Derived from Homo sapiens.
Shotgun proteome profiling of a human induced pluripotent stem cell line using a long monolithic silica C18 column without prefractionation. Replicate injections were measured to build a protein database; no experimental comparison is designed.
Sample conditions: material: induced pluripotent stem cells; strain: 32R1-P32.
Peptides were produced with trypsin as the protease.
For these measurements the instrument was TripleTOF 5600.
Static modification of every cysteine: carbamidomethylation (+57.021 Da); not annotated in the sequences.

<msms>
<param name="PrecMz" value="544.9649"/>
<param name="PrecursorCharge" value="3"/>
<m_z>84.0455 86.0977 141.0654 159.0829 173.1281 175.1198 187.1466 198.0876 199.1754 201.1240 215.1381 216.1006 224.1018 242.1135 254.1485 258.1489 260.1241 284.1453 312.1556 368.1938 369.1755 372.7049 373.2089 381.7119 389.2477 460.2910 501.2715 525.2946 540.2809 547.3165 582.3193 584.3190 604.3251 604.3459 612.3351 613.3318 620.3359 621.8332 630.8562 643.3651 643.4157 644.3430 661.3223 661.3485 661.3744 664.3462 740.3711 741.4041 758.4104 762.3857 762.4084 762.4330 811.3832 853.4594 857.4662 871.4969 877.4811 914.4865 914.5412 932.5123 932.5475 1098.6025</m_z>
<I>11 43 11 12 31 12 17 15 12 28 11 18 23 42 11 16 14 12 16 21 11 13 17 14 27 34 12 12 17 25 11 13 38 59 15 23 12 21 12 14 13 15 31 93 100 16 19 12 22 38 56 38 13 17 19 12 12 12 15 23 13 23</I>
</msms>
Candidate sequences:
- GTTLQSLGLTGGSATIR (prob. 0.99)
Molecular formula: C68H121N21O25; Theoretical neutral mass: 1631.8842 Da; Cleavages seen: 12 of 16; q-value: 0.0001; Precursor neutral mass: 1631.873 Da; Order not fixed by the main ion series: G1-T3, S6-L7, T15-I16
Fragment ions:
84.05	immonium Q-NH3
86.10	immonium L/I
141.07	b2-H2O
173.13	int(SL-CO)
175.12	y1
198.09	int(QS-H2O)
201.12	int(SL)
216.10	int(QS)
242.11	b3-H2O
258.15	int(SLG)
260.12	b3
372.70	y8-H2O++
373.21	b4
381.71	y8++
389.25	y3
460.29	y4
501.27	b5
547.32	y5
604.35	y6
621.83	y13-H2O++
630.86	y13++
643.37	y7-H2O
644.34	y7-NH3
661.37	y7
758.41	b8
762.41	y8
871.50	b9
932.51	y10